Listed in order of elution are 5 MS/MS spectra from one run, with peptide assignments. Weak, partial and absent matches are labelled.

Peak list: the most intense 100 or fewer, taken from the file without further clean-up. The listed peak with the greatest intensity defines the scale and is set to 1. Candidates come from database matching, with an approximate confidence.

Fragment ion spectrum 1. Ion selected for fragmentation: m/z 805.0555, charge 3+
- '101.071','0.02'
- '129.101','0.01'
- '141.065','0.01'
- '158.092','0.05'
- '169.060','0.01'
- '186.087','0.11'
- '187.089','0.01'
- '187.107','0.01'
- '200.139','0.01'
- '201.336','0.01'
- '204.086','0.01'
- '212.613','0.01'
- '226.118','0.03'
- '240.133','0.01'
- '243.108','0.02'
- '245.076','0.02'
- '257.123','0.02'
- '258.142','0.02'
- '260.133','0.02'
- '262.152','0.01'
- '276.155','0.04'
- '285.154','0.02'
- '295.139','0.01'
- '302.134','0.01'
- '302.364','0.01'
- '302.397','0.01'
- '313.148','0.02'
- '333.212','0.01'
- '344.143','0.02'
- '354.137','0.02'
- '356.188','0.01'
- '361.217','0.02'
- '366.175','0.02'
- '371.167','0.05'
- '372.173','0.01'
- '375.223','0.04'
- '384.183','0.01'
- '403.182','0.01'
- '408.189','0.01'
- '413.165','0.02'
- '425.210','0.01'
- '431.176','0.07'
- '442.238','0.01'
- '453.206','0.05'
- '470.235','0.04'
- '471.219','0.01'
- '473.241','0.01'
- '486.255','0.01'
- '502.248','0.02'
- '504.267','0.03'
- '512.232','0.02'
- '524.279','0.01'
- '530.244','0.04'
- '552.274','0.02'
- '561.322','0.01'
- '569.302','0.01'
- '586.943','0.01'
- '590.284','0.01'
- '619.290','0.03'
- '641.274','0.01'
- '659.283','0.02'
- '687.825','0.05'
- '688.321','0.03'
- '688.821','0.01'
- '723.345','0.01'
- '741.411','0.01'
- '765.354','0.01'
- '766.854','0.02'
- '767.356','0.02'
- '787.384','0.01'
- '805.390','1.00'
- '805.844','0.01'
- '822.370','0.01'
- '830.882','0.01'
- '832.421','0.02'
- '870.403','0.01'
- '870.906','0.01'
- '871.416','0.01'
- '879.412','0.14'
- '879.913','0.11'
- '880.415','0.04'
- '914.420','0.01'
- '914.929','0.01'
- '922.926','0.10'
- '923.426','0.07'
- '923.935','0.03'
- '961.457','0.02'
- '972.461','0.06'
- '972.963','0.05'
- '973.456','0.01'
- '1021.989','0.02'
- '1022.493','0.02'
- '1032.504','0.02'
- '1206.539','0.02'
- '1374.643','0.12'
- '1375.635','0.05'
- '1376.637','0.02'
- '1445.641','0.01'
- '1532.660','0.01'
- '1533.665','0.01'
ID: NAGQVVSPQSAPAC(+71.04)AENKNDVSR
Est. probability: 0.75
Lower-ranked matches: something else, probability 0.25
Annotation: 101.071 [immonium Q], 158.092 [a2], 169.060 [b2-NH3], 186.087 [b2], 187.089 [b2 iso1], 187.107 [VS internal], 226.118 [PQ internal], 240.133 [APA internal], 243.108 [b3], 257.123 [AGQ internal], 262.152 [y2], 285.154 [GQV internal], 295.139 [SPQ-H2O internal], 302.134 [DVS internal], 313.148 [SPQ internal], 354.137 [b4-NH3], 356.188 [AGQV internal], 361.217 [y3], 371.167 [b4], 372.173 [b4 iso1], 384.183 [PQSA internal], 442.238 [a5], 453.206 [b5-NH3], 470.235 [b5], 552.274 [b6-NH3], 569.302 [b6], 590.284 [y5], 687.825 [y12 2+], 688.321 [y12 2+ iso1], 688.821 [y12 2+ iso2], 723.345 [y13 2+], 766.854 [y14 2+], 767.356 [y14 2+ iso1], 822.370 [y15-NH3 2+], 830.882 [y15 2+], 832.421 [y7], 870.403 [y16-H2O 2+], 870.906 [y16-NH3 2+], 871.416 [y16-NH3 2+ iso1], 879.412 [y16 2+], 879.913 [y16 2+ iso1], 880.415 [y16 2+ iso2], 914.420 [y17-NH3 2+], 914.929 [y17-NH3 2+ iso1], 922.926 [y17 2+], 923.426 [y17 2+ iso1], 923.935 [y17 2+ iso2], 961.457 [y8], 972.461 [y18 2+], 972.963 [y18 2+ iso1], 973.456 [y18 2+ iso2], 1021.989 [y19 2+], 1022.493 [y19 2+ iso1], 1032.504 [y9], 1206.539 [y10], 1374.643 [y12], 1375.635 [y12 iso1], 1376.637 [y12 iso2], 1445.641 [y13]

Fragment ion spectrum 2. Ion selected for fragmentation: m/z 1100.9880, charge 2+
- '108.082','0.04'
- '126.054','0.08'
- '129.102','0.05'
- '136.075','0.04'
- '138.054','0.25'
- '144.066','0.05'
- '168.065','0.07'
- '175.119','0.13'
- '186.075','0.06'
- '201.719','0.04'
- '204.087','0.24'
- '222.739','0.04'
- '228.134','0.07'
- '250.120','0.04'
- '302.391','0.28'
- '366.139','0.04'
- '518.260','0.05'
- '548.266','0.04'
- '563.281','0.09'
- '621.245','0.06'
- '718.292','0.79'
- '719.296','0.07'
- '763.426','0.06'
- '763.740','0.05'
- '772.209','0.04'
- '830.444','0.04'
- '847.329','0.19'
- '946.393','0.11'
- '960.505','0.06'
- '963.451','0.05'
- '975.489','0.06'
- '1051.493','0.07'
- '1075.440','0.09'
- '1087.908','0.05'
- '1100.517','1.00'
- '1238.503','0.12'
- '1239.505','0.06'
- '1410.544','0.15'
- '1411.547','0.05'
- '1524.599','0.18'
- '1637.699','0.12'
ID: ATLNYLNGDYEVEPGC(+57.02)GGDR isolated at M+1
Est. probability: 0.99
Monoisotopic mass: 2198.9539 Da; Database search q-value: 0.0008
Annotation: 136.075 [immonium Y], 175.119 [y1], 228.134 [LN internal], 563.281 [b5], 621.245 [y6], 718.292 [y7], 719.296 [y7 iso1], 847.329 [y8], 946.393 [y9], 1075.440 [y10], 1238.503 [y11], 1239.505 [y11 iso1], 1410.544 [y13], 1411.547 [y13 iso1], 1524.599 [y14], 1637.699 [y15]

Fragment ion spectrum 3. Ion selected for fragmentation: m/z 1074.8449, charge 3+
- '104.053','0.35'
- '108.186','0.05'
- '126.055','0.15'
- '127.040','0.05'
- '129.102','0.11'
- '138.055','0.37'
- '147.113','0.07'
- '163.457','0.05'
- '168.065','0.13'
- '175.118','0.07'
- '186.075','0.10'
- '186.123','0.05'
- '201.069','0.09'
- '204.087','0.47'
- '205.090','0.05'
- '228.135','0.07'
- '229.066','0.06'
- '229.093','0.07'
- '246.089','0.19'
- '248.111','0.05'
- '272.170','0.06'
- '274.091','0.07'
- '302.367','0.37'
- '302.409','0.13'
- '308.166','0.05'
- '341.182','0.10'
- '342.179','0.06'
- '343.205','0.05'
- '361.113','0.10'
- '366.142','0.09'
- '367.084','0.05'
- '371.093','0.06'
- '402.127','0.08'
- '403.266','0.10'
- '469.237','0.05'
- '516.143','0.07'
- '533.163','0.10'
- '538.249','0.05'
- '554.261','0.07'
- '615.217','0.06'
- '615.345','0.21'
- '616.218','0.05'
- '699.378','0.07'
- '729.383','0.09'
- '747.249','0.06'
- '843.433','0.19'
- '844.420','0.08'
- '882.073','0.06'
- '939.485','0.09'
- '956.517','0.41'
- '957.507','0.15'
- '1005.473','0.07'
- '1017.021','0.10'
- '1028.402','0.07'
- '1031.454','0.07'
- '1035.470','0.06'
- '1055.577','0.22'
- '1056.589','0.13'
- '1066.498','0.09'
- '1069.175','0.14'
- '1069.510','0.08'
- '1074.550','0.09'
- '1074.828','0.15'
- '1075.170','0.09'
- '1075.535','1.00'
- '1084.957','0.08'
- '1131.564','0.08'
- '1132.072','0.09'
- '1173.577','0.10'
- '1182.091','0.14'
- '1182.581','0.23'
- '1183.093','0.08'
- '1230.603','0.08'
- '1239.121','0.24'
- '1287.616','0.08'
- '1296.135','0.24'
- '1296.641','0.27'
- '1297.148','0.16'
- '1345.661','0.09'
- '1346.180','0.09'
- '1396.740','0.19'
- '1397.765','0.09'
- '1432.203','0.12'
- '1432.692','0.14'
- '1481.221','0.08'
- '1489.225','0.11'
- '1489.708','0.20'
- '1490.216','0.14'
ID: MNN(+0.98)GDVDLTNDRYSMVGGNLVINNPDKQK
Est. probability: 0.95
Monoisotopic mass: 3221.5081 Da; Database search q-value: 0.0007
Annotation: 104.053 [immonium M], 129.102 [y1-H2O], 147.113 [y1], 228.135 [NL internal], 229.066 [b2-NH3], 229.093 [NN internal], 246.089 [b2], 308.166 [y5 2+], 341.182 [PDK internal], 342.179 [INN internal], 361.113 [b3], 402.127 [NN(+0.98)GD internal], 403.266 [y3], 469.237 [PDKQ internal], 516.143 [b5-NH3], 533.163 [b5], 538.249 [RYSM internal], 615.217 [b6-NH3], 615.345 [y5], 729.383 [y6], 747.249 [b7], 843.433 [y7], 939.485 [y8-NH3], 956.517 [y8], 957.507 [y8 iso1], 1017.021 [y18 2+], 1055.577 [y9], 1056.589 [y9 iso1], 1069.175 [parent-NH3 3+], 1069.510 [parent-NH3 3+ iso1], 1074.828 [parent 3+], 1075.170 [parent 3+ iso1], 1131.564 [y20 2+], 1132.072 [y20 2+ iso1], 1173.577 [y21-NH3 2+], 1182.091 [y21 2+], 1182.581 [y21 2+ iso1], 1183.093 [y21 2+ iso2], 1287.616 [y23-NH3 2+], 1296.135 [y23 2+], 1296.641 [y23 2+ iso1], 1297.148 [y23 2+ iso2], 1345.661 [y24 2+], 1346.180 [y24 2+ iso1], 1396.740 [y13], 1397.765 [y13 iso1], 1489.225 [y27 2+], 1489.708 [y27 2+ iso1], 1490.216 [y27 2+ iso2]

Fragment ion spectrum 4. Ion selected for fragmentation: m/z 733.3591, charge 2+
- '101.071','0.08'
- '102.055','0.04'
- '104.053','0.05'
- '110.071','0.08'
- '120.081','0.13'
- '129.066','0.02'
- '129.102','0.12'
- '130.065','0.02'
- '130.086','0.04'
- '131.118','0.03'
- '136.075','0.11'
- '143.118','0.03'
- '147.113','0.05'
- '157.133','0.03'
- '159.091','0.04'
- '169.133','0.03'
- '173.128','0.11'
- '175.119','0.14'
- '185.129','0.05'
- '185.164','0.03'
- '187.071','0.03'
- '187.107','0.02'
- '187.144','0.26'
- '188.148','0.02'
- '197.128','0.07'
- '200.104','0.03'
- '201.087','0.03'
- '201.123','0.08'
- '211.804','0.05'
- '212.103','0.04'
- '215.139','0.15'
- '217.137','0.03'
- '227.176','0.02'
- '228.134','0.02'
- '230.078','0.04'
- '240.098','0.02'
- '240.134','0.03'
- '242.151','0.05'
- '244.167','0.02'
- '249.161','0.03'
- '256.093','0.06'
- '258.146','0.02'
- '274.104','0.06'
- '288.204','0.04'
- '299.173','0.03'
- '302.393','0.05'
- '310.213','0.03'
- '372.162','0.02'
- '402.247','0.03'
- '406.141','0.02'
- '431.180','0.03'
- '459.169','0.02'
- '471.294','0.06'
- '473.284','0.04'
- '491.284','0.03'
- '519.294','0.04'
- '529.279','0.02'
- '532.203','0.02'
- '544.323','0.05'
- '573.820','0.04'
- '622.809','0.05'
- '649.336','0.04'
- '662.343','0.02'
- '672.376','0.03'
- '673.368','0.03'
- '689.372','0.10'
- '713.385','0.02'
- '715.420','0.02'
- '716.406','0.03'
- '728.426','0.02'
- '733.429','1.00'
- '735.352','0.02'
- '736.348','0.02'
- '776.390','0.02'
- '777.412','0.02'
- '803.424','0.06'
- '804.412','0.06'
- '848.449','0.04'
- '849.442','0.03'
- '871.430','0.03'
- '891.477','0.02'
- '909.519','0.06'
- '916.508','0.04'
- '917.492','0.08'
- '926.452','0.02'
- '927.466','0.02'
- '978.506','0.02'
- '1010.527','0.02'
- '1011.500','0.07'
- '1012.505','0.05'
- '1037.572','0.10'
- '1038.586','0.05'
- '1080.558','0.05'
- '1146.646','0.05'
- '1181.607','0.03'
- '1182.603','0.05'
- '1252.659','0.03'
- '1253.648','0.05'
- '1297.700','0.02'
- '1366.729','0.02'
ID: EGAQYLMQ(+0.98)AAGLGR
Est. probability: 0.85
Lower-ranked matches: EGAQ(+0.98)YLMQAAGLGR, probability 0.05
Too few site-determining ions to place the modification firmly.
Monoisotopic mass: 1464.7031 Da; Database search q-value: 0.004
Annotation, assuming the first: 101.071 [immonium Q], 102.055 [a1], 104.053 [immonium M], 136.075 [immonium Y], 175.119 [y1], 187.071 [b2], 240.098 [b3-H2O], 402.247 [y4], 473.284 [y5], 532.203 [b5-NH3], 544.323 [y6], 673.368 [y7], 804.412 [y8], 917.492 [y9], 1080.558 [y10]

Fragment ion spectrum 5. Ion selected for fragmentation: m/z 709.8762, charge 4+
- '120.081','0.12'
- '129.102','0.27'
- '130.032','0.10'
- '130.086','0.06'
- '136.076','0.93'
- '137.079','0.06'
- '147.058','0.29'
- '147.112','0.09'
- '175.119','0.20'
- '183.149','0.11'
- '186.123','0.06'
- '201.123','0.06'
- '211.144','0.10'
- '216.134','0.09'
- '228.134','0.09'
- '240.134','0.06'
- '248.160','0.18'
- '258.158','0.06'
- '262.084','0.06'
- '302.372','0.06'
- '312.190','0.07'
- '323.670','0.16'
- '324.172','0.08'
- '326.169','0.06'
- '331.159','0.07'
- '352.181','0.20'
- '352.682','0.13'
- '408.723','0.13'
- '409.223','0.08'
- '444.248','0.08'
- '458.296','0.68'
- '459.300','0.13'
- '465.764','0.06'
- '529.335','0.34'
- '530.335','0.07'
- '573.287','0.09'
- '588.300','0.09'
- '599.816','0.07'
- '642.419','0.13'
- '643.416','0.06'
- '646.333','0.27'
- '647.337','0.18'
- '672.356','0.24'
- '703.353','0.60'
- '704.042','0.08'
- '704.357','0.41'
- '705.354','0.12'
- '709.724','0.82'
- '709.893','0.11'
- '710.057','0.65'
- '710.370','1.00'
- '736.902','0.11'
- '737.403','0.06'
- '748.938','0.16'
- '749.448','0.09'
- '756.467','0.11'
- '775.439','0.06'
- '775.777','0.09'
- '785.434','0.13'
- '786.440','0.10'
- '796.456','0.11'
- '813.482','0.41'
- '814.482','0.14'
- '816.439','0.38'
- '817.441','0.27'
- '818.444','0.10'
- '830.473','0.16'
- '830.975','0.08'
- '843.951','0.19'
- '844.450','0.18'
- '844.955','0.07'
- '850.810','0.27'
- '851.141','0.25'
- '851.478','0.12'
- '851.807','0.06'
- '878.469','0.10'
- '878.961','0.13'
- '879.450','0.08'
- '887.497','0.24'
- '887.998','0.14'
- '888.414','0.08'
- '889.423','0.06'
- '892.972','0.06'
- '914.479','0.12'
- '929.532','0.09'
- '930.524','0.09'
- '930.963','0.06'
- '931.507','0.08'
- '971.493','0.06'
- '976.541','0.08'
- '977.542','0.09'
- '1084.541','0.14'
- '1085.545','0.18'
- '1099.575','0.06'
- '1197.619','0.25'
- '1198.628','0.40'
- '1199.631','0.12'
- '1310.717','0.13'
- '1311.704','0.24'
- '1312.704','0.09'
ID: no confident match

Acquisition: Species listed for the study: Mus musculus and Rattus norvegicus. Conditions of this sample: material: brain membrane fraction; treatment: none (input membranes); method: Q Exactive HF-X, HCD top25. The proteins had been digested by trypsin. Fragmentation: HCD.